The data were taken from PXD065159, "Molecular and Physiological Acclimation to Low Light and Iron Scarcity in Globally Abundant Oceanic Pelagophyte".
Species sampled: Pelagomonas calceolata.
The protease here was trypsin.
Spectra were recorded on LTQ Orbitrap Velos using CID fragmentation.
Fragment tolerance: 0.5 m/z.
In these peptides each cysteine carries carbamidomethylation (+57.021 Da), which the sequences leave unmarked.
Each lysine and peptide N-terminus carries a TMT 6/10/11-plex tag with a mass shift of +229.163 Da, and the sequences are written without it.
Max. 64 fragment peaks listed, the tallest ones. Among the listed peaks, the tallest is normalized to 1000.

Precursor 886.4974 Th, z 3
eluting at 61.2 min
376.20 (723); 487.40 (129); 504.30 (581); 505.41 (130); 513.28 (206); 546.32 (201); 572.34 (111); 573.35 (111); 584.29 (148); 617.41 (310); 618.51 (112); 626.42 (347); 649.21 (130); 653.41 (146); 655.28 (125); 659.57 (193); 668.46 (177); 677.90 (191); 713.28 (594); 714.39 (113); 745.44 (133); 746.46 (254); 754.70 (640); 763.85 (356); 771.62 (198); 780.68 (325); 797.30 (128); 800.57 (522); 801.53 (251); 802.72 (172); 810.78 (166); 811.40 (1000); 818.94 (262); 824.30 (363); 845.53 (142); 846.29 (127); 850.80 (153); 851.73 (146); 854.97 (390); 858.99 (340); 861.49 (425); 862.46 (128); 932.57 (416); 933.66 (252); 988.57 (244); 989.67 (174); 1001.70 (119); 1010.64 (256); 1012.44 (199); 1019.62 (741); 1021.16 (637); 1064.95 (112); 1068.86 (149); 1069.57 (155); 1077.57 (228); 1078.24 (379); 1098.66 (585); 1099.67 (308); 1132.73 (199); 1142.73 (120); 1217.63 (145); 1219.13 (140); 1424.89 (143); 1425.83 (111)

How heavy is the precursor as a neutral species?
It comes to 2656.470 Da, via (m/z − 1.00728) × 3.

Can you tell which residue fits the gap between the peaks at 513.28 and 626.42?
The step is 113.14; leucine or isoleucine (L/I) has residue mass 113.08 and matches it.

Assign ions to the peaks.
y_1 at 376.20 | y_2 at 504.30 | y_3 at 617.41 | y_4 at 746.46 | y_5 at 861.49 | y_6 at 932.57 | y_7 at 1019.62 | y_13²⁺ at 780.68 | b_3 at 513.28 | b_4 at 626.42 | b_6 at 800.57 | b_9 at 1098.66 | b_11²⁺ at 649.21 | b_13 at 1424.89 | b_14²⁺ at 763.85 | b_19²⁺ at 1021.16 | b_20²⁺ at 1077.57 | b_12-H2O²⁺ at 668.46 | b_14-H2O²⁺ at 754.70 | y_8 or b_21-H2O²⁺ at 1132.73 | y_2 iso1 at 505.41 | y_3 iso1 at 618.51 | b_6 iso1 at 801.53 | y_5 iso1 at 862.46 | y_6 iso1 at 933.66 | b_9 iso1 at 1099.67 | b_13 iso1 at 1425.83

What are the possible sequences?
GLILSSPSNPTGATLSADELQK (very high)

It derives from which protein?
Aminotransferase class I/classII large domain-containing protein (PECAL_3P05340, A0A8J2SHS3), residues 183 to 204 (shared; other genes: 1).

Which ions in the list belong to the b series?
b3, b4, b6, b9, b11, b13, b14, b19 and b20.